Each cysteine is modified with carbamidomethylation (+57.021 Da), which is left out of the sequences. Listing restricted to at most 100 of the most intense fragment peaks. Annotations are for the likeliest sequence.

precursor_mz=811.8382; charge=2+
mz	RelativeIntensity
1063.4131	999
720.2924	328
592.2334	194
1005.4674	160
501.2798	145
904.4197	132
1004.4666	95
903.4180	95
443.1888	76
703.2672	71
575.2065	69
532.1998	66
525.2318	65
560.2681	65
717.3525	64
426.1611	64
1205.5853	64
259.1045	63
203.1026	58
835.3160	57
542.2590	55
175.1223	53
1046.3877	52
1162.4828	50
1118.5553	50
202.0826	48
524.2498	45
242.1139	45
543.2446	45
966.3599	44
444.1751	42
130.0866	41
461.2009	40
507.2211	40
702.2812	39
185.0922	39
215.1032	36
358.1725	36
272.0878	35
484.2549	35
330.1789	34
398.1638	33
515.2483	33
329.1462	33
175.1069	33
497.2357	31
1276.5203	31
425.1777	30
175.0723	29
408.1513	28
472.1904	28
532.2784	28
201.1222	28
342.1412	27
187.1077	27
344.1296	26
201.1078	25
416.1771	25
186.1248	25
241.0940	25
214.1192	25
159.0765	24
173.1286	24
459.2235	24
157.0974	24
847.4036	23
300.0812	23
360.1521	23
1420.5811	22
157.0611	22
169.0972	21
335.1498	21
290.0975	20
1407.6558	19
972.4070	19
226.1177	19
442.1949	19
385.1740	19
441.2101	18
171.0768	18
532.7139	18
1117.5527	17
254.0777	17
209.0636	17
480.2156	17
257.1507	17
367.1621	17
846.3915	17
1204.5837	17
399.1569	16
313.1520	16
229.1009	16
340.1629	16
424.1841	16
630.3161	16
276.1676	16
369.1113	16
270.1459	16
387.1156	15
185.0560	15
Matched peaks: y2 +CR 335.1498 | y4 +PC 592.2334 | y5 +Q 720.2924 | y6 +D 835.3160 | y7 +M 966.3599 | y8 +P 1063.4131 | y9 +V 1162.4828 | y10 +N 1276.5203 | y12 +GS 1420.5811 | b2 +TT 203.1026 | b5 +GSN 461.2009 | b6 +V 560.2681 | y4-NH3 575.2065 | y5-NH3 703.2672 | y8-NH3 1046.3877 | y12-NH3 2+ 702.2812 | b2-H2O 185.0922 | b3-H2O 242.1139 | b4-H2O 329.1462 | b5-H2O 443.1888 | b5-NH3 444.1751 | b6-H2O 542.2590 | b6-NH3 543.2446 | a2 175.1069 | int TG 159.0765 | int NV-CO 186.1248 | int PM-CO 201.1078 | int SN 202.0826 | int NV 214.1192 | int QP 226.1177 | int PM 229.1009 | int GSN-H2O 241.0940 | int GSN 259.1045 | int PMD 344.1296 | int GSNV 358.1725 | int TGSN 360.1521
Putative IDs:
- TTGSNVPMDQPCCR - confident
Mods: only the fixed ones
Monoisotopic mass: 1621.6647 Da
Precursor error: -1.8 ppm
Protein: SH3 domain containing GRB2 like 3, endophilin A3 (SH3GL3, A0ABI7XXC1)
Protein positions: 255-268
Taxon: Felis catus
Neutral mass: 1621.662 Da
Stretches of unproven order: G3-S4, P11-C12, C13-R14
Likely co-fragmented peptide: VDNSSLTGESEPQTR (2+), giving b2 215.1032 | y2 276.1676 | b4 416.1771 | y4 501.2798 | y6 717.3525 | y7 846.3915 | y8 903.4180 | y9 1004.4666 | y10 1117.5527 | y11 1204.5837

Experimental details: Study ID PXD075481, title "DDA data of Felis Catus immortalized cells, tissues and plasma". Taxonomy: Felis catus. The sample: material: brain tissue; health: healthy. Cleavage enzyme: trypsin. These are HCD spectra acquired on Q Exactive HF.